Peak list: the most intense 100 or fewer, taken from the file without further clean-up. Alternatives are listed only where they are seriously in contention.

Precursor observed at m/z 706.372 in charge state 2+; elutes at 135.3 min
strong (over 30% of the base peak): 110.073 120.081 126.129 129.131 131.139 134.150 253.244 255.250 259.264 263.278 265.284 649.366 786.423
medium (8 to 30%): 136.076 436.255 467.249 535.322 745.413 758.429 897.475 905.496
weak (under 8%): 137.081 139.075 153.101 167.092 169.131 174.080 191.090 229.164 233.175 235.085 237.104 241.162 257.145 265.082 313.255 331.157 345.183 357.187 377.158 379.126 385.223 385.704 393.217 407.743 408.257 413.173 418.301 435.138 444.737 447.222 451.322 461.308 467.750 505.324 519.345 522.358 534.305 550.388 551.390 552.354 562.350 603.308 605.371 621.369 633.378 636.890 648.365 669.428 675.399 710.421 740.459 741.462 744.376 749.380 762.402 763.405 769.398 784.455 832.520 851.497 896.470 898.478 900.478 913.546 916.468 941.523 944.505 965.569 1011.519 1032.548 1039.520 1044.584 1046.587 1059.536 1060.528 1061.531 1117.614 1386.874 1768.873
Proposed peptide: (tmtpro)-MVNHFIAEF (probable, 95%)
Mods: a TMTpro tag on the N-terminus
Formula: C60[13C]7H99N13[15N]2O16S
Theoretical neutral mass: 1410.7290 Da
Explained intensity: 51%
Bond coverage: 6 of 8
Peptide ends: one end was not made by the enzyme
Matched peaks: 110.07 [imm. H], 120.08 [imm. F], 126.13 [reporter ion], 129.13 [reporter ion], 131.14 [reporter ion], 134.15 [reporter ion], 408.26 [a1], 436.26 [b1], 467.25 [b5^2+], 467.75 [b5^2+ iso1], 535.32 [b2], 621.37 [a3], 649.37 [b3], 758.43 [a4], 769.40 [b4-NH3], 786.42 [b4], 916.47 [b5-NH3], 1117.61 [b7]

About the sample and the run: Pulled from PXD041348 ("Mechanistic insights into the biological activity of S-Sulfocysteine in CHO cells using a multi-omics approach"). Taxon: Cricetulus griseus. Experimental condition: run type: fraction series; strain: CHO-K1 GS; material: cells; extract: tryptic peptides, high pH reversed-phase fraction; fraction: fraction 3. The proteins were cleaved with trypsin. Mass spectrometer: timsTOF Pro.